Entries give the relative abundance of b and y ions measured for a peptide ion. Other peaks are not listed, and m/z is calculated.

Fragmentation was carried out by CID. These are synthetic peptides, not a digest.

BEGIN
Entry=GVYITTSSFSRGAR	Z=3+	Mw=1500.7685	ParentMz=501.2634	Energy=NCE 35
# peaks
157.097 5.0 <b2>,
175.119 2.0 <y1>,
273.659 2.0 <y5++>,
303.178 1.0 <y3>,
320.160 12.0 <b3>,
347.193 7.0 <y6++>,
390.709 9.0 <y7++>,
433.245 16.0 <b4>,
434.225 15.0 <y8++>,
459.279 1.0 <y4>,
484.749 27.0 <y9++>,
534.292 8.0 <b5>,
535.273 100.0 <y10++>,
546.311 1.0 <y5>,
591.815 33.0 <y11++>,
600.306 3.0 <b11++>,
628.817 3.0 <b12++>,
635.340 4.0 <b6>,
664.336 4.0 <b13++>,
673.347 93.0 <y12++>,
693.379 2.0 <y6>,
722.372 2.0 <b7>,
722.881 1.0 <y13++>,
809.404 1.0 <b8>
END

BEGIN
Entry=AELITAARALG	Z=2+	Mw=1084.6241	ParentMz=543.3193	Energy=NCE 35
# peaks
189.123 3.0 <y2>,
201.087 3.0 <b2>,
260.160 2.0 <y3>,
314.171 8.0 <b3>,
413.743 3.0 <b8++>,
416.262 5.0 <y4>,
427.255 9.0 <b4>,
443.279 2.0 <y9++>,
449.261 32.0 <b9++>,
487.299 12.0 <y5>,
505.803 100.0 <b10++>,
507.801 2.0 <y10++>,
528.303 5.0 <b5>,
558.336 9.0 <y6>,
599.340 5.0 <b6>,
659.383 24.0 <y7>,
670.377 3.0 <b7>,
772.468 7.0 <y8>,
826.478 7.0 <b8>,
885.552 4.0 <y9>,
897.515 30.0 <b9>
END

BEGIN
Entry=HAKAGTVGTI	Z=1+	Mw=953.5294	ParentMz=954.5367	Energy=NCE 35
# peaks
337.198 1.0 <b3>,
408.235 3.0 <b4>,
465.257 1.0 <b5>,
566.305 15.0 <b6>,
618.346 5.0 <y7>,
665.373 90.0 <b7>,
722.394 24.0 <b8>,
746.441 100.0 <y8>,
817.478 26.0 <y9>,
823.442 60.0 <b9>
END

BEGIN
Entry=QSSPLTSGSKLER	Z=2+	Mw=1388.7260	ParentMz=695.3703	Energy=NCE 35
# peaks
544.309 42.8 <y10++>,
545.341 7.1 <y4>,
587.825 42.8 <y11++>,
631.341 100.0 <y12++>,
632.373 14.3 <y5>,
689.394 21.4 <y6>,
776.426 35.7 <y7>,
877.474 28.6 <y8>,
1087.611 42.8 <y10>
END

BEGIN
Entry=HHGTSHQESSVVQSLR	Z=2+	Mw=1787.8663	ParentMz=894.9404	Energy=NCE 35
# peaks
275.125 9.8 <b2>,
375.235 2.2 <y3>,
502.772 1.1 <y9++>,
503.294 3.3 <y4>,
602.362 4.3 <y5>,
657.285 2.2 <b6>,
701.430 1.1 <y6>,
729.371 2.2 <y13++>,
757.882 18.5 <y14++>,
785.344 3.3 <b7>,
788.462 2.2 <y7>,
807.885 1.1 <b15++>,
826.411 100.0 <y15++>,
875.495 9.8 <y8>,
914.386 4.3 <b8>,
1004.537 7.6 <y9>,
1132.596 7.6 <y10>,
1187.519 2.2 <b11>,
1269.655 7.6 <y11>,
1286.587 3.3 <b12>,
1356.687 5.4 <y12>,
1414.646 2.2 <b13>,
1457.734 6.5 <y13>,
1514.756 46.7 <y14>
END

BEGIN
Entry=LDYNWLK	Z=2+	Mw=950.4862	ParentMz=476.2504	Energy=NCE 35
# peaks
147.113 5.0 <y1>,
229.118 30.0 <b2>,
260.197 3.0 <y2>,
362.195 1.0 <y5++>,
392.182 2.0 <b3>,
446.276 3.0 <y3>,
506.225 1.0 <b4>,
560.319 10.0 <y4>,
692.304 3.0 <b5>,
723.382 100.0 <y5>,
805.388 8.0 <b6>,
838.409 26.0 <y6>
END

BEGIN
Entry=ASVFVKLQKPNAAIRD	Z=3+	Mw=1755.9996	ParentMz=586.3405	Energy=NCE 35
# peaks
258.145 4.0 <b3>,
290.146 2.0 <y2>,
378.704 29.0 <y7++>,
403.230 4.0 <y3>,
405.213 9.0 <b4>,
442.751 20.0 <y8++>,
474.267 9.0 <y4>,
501.311 56.0 <b9++>,
504.282 7.0 <b5>,
506.780 7.0 <y9++>,
545.304 12.0 <y5>,
549.837 3.0 <b10++>,
563.322 63.0 <y10++>,
627.370 58.0 <y11++>,
632.377 2.0 <b6>,
642.377 3.0 <b12++>,
659.347 11.0 <y6>,
676.904 34.0 <y12++>,
677.896 36.0 <b13++>,
734.438 2.0 <b14++>,
745.461 16.0 <b7>,
750.438 100.0 <y13++>,
756.400 64.0 <y7>,
799.972 26.0 <y14++>,
812.488 4.0 <b15++>,
843.489 6.0 <y15++>,
873.519 11.0 <b8>,
884.495 7.0 <y8>,
1001.614 7.0 <b9>,
1012.553 3.0 <y9>,
1125.637 2.0 <y10>
END

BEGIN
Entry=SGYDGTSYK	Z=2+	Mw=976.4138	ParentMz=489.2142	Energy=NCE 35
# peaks
145.061 6.0 <b2>,
147.113 2.0 <y1>,
308.124 21.0 <b3>,
310.176 6.0 <y2>,
397.208 14.0 <y3>,
417.187 75.0 <y7++>,
423.151 34.0 <b4>,
445.698 7.0 <y8++>,
480.173 85.0 <b5>,
498.256 6.0 <y4>,
555.277 49.0 <y5>,
581.220 3.0 <b6>,
668.252 1.0 <b7>,
670.304 100.0 <y6>,
831.316 4.0 <b8>,
833.368 59.0 <y7>,
890.389 7.0 <y8>
END

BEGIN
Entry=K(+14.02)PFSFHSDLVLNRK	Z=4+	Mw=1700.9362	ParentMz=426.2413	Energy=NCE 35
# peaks
147.113 2.0 <y1>,
152.111 1.0 <y2++>,
209.132 5.0 <y3++>,
240.171 7.0 <b2>,
253.471 2.0 <b6+++>,
265.674 23.0 <y4++>,
286.512 2.0 <y7+++>,
303.214 6.0 <y2>,
311.173 2.0 <b5++>,
315.208 4.0 <y5++>,
320.824 1.0 <b8+++>,
361.209 37.0 <y9+++>,
371.750 41.0 <y6++>,
379.703 25.0 <b6++>,
387.239 4.0 <b3>,
391.541 3.0 <b10+++>,
410.231 15.0 <y10+++>,
417.257 100.0 <y3>,
439.242 2.0 <y11+++>,
467.250 2.0 <b12+++>,
472.780 71.0 <y8++>,
474.271 17.0 <b4>,
480.732 89.0 <b8++>,
488.265 8.0 <y12+++>,
519.284 29.0 <b13+++>,
520.616 76.0 <y13+++>,
530.341 97.0 <y4>,
537.274 93.0 <b9++>,
541.309 36.0 <y9++>,
586.809 36.0 <b10++>,
614.844 3.0 <y10++>,
621.340 21.0 <b5>,
629.409 6.0 <y5>,
643.351 1.0 <b11++>,
658.359 9.0 <y11++>,
731.894 6.0 <y12++>,
742.493 3.0 <y6>,
758.398 2.0 <b6>
END

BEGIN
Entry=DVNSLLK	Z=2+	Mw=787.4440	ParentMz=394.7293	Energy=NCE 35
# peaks
147.113 6.0 <y1>,
215.103 30.0 <b2>,
260.197 6.0 <y2>,
287.682 3.0 <y5++>,
329.146 3.0 <b3>,
337.216 3.0 <y6++>,
373.281 3.0 <y3>,
416.178 2.0 <b4>,
460.313 8.0 <y4>,
529.262 2.0 <b5>,
574.356 100.0 <y5>,
642.346 7.0 <b6>
END

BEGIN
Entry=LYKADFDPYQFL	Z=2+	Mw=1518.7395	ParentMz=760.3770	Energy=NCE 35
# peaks
277.155 1.0 <b2>,
279.170 8.0 <y2>,
405.250 2.0 <b3>,
407.229 2.0 <y3>,
476.287 3.0 <b4>,
557.266 1.0 <b9++>,
591.314 8.0 <b5>,
621.295 12.0 <b10++>,
667.345 38.0 <y5>,
694.830 100.0 <b11++>,
703.835 5.0 <y11++>,
738.382 28.0 <b6>,
782.372 16.0 <y6>,
853.409 43.0 <b7>,
929.440 6.0 <y7>,
1044.467 2.0 <y8>,
1113.525 10.0 <b9>,
1115.504 14.0 <y9>,
1241.584 30.0 <b10>,
1243.599 8.0 <y10>
END